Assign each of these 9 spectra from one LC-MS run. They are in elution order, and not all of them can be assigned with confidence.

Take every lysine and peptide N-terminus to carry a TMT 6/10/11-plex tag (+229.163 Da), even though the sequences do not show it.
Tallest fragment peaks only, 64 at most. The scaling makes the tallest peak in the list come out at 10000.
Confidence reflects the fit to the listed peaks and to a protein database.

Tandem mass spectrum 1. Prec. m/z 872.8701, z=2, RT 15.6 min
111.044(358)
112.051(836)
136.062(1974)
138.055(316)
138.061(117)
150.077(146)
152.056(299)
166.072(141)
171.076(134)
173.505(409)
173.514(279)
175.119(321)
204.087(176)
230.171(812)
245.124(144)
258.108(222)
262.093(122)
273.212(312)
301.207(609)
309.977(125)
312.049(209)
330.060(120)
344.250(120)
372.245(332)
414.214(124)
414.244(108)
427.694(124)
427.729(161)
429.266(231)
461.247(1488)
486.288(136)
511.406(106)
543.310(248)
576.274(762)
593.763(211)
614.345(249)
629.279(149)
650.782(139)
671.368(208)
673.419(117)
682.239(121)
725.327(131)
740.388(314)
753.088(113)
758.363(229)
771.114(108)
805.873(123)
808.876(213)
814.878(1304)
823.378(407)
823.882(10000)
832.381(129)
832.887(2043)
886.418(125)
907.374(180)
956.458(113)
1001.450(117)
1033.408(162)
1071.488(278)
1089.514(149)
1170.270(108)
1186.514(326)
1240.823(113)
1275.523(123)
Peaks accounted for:
- y1, 175.12
- y4, 461.25
- y5, 576.27
- y8, 907.37
- b1, 301.21
- b2, 372.25
- b3, 429.27
- b4, 486.29
- b5, 543.31
- b6, 614.35
- b7, 671.37
- y2-NH3, 245.12
- y14-H3PO4, 1275.52
- b8-H3PO4, 740.39
- b10-H3PO4, 956.46
- b11-H3PO4, 1071.49
- b12-H3PO4, 1186.51
- a1, 273.21
- a2, 344.25
- parent-H3PO4^2, 823.88
- whole tag, 230.17
Putative peptide: AAGGGAGS[Phospho]SEDDAQSR
How sure: probable, 95%
Not ruled out: none in contention

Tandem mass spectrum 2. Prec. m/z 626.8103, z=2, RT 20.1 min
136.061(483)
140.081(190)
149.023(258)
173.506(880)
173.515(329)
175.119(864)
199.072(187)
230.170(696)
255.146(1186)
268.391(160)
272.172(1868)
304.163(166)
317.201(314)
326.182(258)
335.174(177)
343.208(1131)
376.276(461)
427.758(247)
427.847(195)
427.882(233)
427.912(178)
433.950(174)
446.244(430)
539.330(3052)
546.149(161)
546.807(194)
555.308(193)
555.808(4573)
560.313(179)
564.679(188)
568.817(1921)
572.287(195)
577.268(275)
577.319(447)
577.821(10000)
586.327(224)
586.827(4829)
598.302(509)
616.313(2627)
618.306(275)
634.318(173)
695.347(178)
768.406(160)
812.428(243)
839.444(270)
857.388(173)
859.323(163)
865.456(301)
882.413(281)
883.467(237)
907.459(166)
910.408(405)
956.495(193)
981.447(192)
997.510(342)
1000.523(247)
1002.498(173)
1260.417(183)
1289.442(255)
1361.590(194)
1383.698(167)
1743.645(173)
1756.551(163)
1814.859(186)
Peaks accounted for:
- y1, 175.12
- y2, 272.17
- y3, 343.21
- y5, 539.33
- b1, 317.20
- b2, 446.24
- b6, 910.41
- b7, 981.45
- y2-NH3, 255.15
- y3-NH3, 326.18
- b4-H3PO4, 616.31
- b6-H3PO4, 812.43
- b7-H3PO4, 883.47
- a6, 882.41
- parent-H3PO4^2, 577.82
- whole tag, 230.17
Putative peptide: SETS[Phospho]PVAPR
How sure: probable, 90%
Not ruled out: SET[Phospho]SPVAPR [outside chance, 10%]

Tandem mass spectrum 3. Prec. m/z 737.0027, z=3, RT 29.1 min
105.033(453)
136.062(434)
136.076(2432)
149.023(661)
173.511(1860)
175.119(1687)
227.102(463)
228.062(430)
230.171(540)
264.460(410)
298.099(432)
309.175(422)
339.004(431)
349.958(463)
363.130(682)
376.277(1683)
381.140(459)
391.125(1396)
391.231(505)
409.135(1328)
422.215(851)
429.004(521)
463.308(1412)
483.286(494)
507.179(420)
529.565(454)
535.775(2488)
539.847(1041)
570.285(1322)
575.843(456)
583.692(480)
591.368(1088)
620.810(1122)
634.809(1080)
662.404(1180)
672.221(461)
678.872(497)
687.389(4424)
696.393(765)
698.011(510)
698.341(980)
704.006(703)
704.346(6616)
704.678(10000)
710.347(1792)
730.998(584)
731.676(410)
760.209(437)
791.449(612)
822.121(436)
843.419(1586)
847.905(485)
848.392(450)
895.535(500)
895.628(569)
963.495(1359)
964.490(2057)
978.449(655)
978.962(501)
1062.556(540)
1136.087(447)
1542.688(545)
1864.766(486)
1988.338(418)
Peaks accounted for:
- y1, 175.12
- y7, 843.42
- y7^2, 422.22
- b6^2, 391.23
- b9^2, 535.78
- b3-NH3, 483.29
- b10-H3PO4^2, 570.29
- b11-H3PO4^2, 634.81
- b15-H3PO4^2, 847.91
- parent-H3PO4^3, 704.35
- parent-H2O^3, 731.00
- whole tag, 230.17
- parent-H3PO4^3 13C, 704.68
Putative peptide: GRGPPSSSDS[Phospho]EPEAELER
How sure: probable, 85%
Not ruled out: none in contention

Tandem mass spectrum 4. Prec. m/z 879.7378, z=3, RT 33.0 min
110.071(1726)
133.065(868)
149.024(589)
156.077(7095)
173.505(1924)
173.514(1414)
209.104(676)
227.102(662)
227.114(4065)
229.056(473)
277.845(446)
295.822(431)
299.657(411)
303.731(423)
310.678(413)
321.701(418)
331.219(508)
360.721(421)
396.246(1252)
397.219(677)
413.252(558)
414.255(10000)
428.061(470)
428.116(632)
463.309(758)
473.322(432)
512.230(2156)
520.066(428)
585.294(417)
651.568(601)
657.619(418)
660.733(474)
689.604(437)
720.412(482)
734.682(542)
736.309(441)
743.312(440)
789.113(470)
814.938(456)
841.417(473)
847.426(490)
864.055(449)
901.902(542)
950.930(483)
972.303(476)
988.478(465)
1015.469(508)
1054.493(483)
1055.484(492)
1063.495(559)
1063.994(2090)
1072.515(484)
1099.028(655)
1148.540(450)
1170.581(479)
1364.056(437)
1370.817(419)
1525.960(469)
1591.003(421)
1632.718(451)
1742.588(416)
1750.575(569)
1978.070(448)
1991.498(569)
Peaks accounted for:
- y1, 156.08
- y2, 227.11
- y4, 397.22
- y21^2, 1063.50
- b1, 331.22
- b2, 512.23
- b14^2, 841.42
- y2-H2O, 209.10
- y21-H2O^2, 1054.49
- b2-H3PO4, 414.26
- Imm-H, 110.07
Putative peptide: TT[Phospho]PPPGRPPAPSSEEEDGEAVAH
How sure: probable, 90%
Not ruled out: none in contention

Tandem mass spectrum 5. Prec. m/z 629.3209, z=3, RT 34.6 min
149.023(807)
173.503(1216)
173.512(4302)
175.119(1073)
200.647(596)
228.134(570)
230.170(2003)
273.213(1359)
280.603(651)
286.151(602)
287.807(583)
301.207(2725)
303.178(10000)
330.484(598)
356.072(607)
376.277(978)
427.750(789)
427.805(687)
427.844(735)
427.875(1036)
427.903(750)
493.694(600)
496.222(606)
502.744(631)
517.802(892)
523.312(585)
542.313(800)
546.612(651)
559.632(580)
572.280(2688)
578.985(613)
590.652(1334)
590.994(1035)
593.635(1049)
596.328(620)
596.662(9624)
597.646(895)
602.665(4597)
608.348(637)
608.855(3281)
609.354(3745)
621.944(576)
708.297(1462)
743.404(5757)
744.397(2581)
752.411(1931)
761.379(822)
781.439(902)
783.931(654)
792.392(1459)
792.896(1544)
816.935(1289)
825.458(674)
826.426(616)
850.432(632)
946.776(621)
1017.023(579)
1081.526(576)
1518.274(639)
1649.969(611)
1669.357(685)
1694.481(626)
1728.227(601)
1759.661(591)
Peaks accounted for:
- y1, 175.12
- y2, 303.18
- y5, 572.28
- b1, 301.21
- b4, 542.31
- b7, 781.44
- b9^2, 517.80
- b14^2, 792.39
- y2-NH3, 286.15
- y8-NH3^2, 496.22
- b11-H3PO4^2, 608.86
- b14-H3PO4^2, 743.40
- a1, 273.21
- parent-H3PO4^3, 596.66
- whole tag, 230.17
- b11-H3PO4^2 13C, 609.35
- b14^2 13C, 792.90
Putative peptide: APGSPAAPRIS[Phospho]PGDQR
How sure: probable, 90%
Not ruled out: none in contention

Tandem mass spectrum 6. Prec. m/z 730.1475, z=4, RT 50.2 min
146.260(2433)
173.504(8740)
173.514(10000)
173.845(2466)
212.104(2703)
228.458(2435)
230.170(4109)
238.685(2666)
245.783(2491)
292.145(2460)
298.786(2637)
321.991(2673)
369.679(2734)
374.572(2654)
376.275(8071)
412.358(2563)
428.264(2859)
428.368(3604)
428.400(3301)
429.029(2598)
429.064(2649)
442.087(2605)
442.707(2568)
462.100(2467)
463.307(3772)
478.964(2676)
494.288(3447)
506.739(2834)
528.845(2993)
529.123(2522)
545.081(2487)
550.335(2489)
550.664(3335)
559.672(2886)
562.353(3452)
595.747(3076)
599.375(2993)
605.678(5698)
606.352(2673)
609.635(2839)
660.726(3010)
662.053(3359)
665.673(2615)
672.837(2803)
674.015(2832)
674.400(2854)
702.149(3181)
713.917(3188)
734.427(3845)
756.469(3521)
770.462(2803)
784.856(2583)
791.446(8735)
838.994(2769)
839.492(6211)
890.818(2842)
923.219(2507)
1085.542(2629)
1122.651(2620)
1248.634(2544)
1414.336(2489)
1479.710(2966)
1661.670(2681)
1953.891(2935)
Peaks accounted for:
- y1, 376.28
- y2, 463.31
- y3, 550.34
- y5, 734.43
- y6, 791.45
- y8^2, 494.29
- b6^2, 528.85
- b10^2, 713.92
- b11^2, 770.46
- b12^2, 838.99
- b12^3, 559.67
- whole tag, 230.17
Putative peptide: ALPTSKPEGSLHSS[Phospho]PVGPSSSK
How sure: favoured, 75%
Not ruled out: ALPTSKPEGSLHS[Phospho]SPVGPSSSK [outside chance, 15%]

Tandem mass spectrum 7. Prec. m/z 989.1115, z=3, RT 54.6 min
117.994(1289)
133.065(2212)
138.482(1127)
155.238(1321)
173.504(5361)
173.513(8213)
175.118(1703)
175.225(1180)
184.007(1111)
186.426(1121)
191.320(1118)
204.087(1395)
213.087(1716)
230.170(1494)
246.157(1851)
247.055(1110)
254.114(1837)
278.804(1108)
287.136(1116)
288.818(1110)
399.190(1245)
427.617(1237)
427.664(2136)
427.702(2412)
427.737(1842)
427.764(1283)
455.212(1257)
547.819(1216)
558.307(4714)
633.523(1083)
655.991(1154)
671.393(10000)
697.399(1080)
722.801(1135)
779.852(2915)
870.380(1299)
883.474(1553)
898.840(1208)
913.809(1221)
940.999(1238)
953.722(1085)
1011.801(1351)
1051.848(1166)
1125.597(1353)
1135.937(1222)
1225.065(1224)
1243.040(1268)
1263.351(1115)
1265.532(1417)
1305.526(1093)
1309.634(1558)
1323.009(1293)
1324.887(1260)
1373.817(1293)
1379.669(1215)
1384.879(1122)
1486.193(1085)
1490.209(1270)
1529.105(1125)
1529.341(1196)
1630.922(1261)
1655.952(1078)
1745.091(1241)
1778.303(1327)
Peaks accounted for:
- y1, 175.12
- y2, 246.16
- y11, 1265.53
- y14^2, 779.85
- b3, 558.31
- b4, 671.39
- b6, 883.47
- b8, 1125.60
- y5-NH3^2, 287.14
- b10-H3PO4, 1309.63
- int(PVSD), 399.19
- int(PDLE), 455.21
- whole tag, 230.17
Putative peptide: QEAIPDLEDS[Phospho]PPVSDSEEQQESAR
How sure: probable, 90%
Not ruled out: none in contention

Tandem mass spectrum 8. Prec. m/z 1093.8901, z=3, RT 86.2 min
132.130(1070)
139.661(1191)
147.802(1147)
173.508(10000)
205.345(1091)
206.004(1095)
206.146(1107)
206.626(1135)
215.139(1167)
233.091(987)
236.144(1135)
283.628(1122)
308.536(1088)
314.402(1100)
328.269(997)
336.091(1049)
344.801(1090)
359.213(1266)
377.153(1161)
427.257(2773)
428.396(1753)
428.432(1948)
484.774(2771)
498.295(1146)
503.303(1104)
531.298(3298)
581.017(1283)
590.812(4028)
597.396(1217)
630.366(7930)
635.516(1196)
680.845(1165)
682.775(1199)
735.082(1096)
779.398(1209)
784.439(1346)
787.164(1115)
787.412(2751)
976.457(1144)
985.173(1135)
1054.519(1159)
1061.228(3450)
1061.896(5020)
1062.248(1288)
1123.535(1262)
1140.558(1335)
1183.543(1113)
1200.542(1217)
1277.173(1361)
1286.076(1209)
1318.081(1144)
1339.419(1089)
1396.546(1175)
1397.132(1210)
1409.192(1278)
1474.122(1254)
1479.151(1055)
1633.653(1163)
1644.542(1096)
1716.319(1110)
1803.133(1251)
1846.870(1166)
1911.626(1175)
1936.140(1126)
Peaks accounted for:
- y5^2, 427.26
- y6^2, 484.77
- y8^2, 590.81
- b1, 359.21
- b3, 531.30
- b4, 630.37
- b6, 784.44
- y12-H3PO4^2, 787.41
- a3, 503.30
- parent-H3PO4^3, 1061.23
Putative peptide: ETAVPGPLGIEDISPNLS[Phospho]PDDKSFSR
How sure: probable, 85%
Not ruled out: none in contention

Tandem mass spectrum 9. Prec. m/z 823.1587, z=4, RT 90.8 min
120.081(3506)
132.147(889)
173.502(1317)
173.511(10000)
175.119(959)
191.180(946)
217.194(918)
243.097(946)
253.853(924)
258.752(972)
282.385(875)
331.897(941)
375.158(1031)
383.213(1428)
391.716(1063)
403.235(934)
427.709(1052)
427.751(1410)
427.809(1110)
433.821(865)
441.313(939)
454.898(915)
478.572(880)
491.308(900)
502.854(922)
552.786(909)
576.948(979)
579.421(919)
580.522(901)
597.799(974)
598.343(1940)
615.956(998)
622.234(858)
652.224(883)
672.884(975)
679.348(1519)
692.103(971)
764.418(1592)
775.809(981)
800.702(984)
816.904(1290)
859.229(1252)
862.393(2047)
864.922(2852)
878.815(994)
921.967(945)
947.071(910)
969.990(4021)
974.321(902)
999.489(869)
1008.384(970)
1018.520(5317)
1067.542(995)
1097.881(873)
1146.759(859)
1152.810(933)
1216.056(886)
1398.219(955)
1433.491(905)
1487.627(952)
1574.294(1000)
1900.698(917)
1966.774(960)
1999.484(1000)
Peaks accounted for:
- y1, 175.12
- y3, 403.24
- y9^2, 552.79
- y15^2, 864.92
- y15^3, 576.95
- y17^2, 969.99
- y18^2, 1018.52
- y18^3, 679.35
- b4-H3PO4, 598.34
- b6-H2O, 862.39
- Imm-F, 120.08
Putative peptide: GELS[Phospho]PSFLNPPLPPSIDDRDLSTEEVR
How sure: probable, 90%
Not ruled out: none in contention

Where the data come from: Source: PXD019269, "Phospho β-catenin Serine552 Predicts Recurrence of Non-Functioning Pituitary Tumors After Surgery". Organism of origin: Homo sapiens. Sample conditions: material: pituitary tumour tissue; clinical group: non-functioning pituitary tumour; extract: TiO2 phosphopeptide enrichment; tmt channels: non-invasive/non-recurrent (126), invasive (127, 129), recurrent (130); fraction: bRPLC fraction 12. Enzyme used for proteolysis: trypsin. Precursors were fragmented using HCD; instrument: LTQ Orbitrap.